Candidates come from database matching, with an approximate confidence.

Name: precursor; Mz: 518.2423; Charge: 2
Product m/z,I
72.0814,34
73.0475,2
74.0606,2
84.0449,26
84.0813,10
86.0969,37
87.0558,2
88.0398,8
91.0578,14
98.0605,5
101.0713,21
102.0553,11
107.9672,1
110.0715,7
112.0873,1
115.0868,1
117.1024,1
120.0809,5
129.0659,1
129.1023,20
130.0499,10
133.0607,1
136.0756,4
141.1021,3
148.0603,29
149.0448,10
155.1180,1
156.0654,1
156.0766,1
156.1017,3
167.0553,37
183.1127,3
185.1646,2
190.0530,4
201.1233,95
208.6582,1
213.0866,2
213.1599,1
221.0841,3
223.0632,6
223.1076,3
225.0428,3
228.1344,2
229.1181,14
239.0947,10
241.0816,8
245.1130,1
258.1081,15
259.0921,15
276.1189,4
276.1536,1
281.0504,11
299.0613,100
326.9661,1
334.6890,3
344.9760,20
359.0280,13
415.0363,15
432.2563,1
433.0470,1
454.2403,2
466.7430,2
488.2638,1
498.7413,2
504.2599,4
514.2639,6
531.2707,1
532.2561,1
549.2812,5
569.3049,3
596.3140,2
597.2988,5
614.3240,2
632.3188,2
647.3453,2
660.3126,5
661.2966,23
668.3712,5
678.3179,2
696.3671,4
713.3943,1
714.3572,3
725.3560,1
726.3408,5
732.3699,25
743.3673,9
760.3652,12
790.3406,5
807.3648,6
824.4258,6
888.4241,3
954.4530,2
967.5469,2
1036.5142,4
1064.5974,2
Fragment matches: 148.0603 (y1+), 276.1189 (y2+), 678.3179 (y5+), 807.3648 (y6+), 229.1181 (b2+), 514.2639 (b4+), 661.2966 (b5+), 760.3652 (b6+), 888.4241 (b7+), 130.0499 (y1-H2O+), 258.1081 (y2-H2O+), 259.0921 (y2-NH3+), 614.3240 (y5-CH4SO+), 660.3126 (y5-H2O+), 743.3673 (y6-CH4SO+), 790.3406 (y6-NH3+), 597.2988 (b5-CH4SO+), 696.3671 (b6-CH4SO+), 824.4258 (b7-CH4SO+), 88.0398 (a1+), 201.1233 (a2+), 732.3699 (a6+), 531.2707 (internal RM[Oxidation]VQ), 532.2561 (internal ERM[Oxidation]V), 72.0814 (imm. V), 84.0449 (imm. E-H2O), 86.0969 (imm. L/I), 101.0713 (imm. Q), 102.0553 (imm. E), 112.0873 (imm. R-NH3)
Call: DIERM[Oxidation]VQE, very high, 99%
Mods: oxidation on M5; Molecular formula: C41H70N12O17S; Theoretical neutral mass: 1034.4703 Da; Bond coverage: 6 of 7; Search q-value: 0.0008; Order not fixed by the main ion series: D1-I2

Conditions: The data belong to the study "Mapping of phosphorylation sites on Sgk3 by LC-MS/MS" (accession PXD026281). Species sampled: Homo sapiens. Conditions of this sample: strain: HEK 293T cells (expression host); material: purified recombinant Sgk3 protein; extract: GluC digest. The proteins were cleaved with Glu-C. Which instrument? Q Exactive. Fragments with a clear isotope pattern were recalculated as singly charged ions.